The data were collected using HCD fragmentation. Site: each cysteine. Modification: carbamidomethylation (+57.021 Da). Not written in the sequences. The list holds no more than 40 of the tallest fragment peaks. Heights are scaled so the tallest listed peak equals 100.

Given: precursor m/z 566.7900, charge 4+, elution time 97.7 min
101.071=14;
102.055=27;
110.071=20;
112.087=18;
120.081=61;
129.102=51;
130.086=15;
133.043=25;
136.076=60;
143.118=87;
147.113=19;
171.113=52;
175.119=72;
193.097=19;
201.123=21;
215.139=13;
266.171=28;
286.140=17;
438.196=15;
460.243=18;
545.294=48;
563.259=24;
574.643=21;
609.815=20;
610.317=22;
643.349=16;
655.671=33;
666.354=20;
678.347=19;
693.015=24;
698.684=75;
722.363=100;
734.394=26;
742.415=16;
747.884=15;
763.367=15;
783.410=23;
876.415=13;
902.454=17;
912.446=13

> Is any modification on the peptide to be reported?
Nope.

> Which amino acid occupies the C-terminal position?
R (arginine).

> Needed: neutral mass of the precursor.
2263.131 Da, i.e. (m/z − 1.00728) × 4.

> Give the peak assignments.
immonium Q at 101.071 | immonium E at 102.055 | immonium R-NH3 at 112.087 | immonium C(cam) at 133.043 | immonium Y at 136.076 | a2 at 143.118 | b2 at 171.113 | y1 at 175.119 | internal-SL at 201.123 | y4++ at 266.171 | y7++ at 460.243 | y9++ at 545.294 | y14+++ at 574.643 | y10++ at 609.815 | y10++ 13C at 610.317 | y5-NH3 at 643.349 | y16+++ at 655.671 | y11++ at 666.354 | y17+++ at 698.684 | y18+++ at 722.363 | y6-NH3 at 742.415 | y12++ at 747.884 | y13++ at 783.410 | y7-NH3 at 902.454

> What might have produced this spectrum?
1) VAEQDRAYLEGLCVESLRR | 99%

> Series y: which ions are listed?
y1, y4, y7, y9, y10, y11, y12, y13, y14, y16, y17 and y18.

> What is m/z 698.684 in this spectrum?
m/z 698.684 is labelled y17+++, which refers to the last 17 residues (EQDRAYLEGLCVESLRR), charge 3+.